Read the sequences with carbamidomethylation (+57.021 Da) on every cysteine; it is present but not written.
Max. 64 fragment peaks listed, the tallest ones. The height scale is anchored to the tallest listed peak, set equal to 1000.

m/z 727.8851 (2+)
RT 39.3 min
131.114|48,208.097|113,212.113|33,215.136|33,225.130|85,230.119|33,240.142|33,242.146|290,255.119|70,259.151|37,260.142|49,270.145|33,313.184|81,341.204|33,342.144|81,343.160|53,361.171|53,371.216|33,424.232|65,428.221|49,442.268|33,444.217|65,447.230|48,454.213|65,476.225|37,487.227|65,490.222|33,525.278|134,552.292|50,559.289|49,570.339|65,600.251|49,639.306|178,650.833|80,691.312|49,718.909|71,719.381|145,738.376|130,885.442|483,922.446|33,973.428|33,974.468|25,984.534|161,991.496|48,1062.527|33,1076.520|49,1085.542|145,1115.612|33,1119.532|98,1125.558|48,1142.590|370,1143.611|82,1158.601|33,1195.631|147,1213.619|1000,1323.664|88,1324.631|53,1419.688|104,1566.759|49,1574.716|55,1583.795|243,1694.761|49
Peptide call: LQAGTVFVNTYNK
How sure: 99%
Next best: none
Modifications: none
Theoretical neutral mass: 1453.7565 Da
Matched intensity: 55%
Backbone bonds with an ion: 7 of 12
Organism: Mus musculus
Measured neutral mass: 1453.756 Da
Residues whose order the peaks leave open: L1-Q2, N9-K13
Ion assignments:
131.114|48 ?,208.097|113 ?,212.113|33 ?,215.136|33 ?,225.130|85 ?,230.119|33 ?,240.142|33 ?,242.146|290 b2,255.119|70 ?,259.151|37 ?,260.142|49 ?,270.145|33 ?,313.184|81 b3,341.204|33 ?,342.144|81 ?,343.160|53 ?,361.171|53 y6-NH3++,371.216|33 ?,424.232|65 ?,428.221|49 ?,442.268|33 ?,444.217|65 ?,447.230|48 ?,454.213|65 ?,476.225|37 ?,487.227|65 ?,490.222|33 ?,525.278|134 ?,552.292|50 ?,559.289|49 ?,570.339|65 ?,600.251|49 ?,639.306|178 y5,650.833|80 ?,691.312|49 ?,718.909|71 ?,719.381|145 precursor-NH3++,738.376|130 y6,885.442|483 y7,922.446|33 ?,973.428|33 ?,974.468|25 ?,984.534|161 y8,991.496|48 ?,1062.527|33 ?,1076.520|49 ?,1085.542|145 y9,1115.612|33 ?,1119.532|98 ?,1125.558|48 y10-NH3,1142.590|370 y10,1143.611|82 ?,1158.601|33 ?,1195.631|147 y11-H2O,1213.619|1000 y11,1323.664|88 y12-H2O,1324.631|53 y12-NH3,1419.688|104 ?,1566.759|49 ?,1574.716|55 ?,1583.795|243 ?,1694.761|49 ?

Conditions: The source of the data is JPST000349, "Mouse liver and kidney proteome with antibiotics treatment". The material is from Mus musculus. Sample conditions: material: kidney. Protein cleavage by trypsin. Spectrometer: TripleTOF 5600.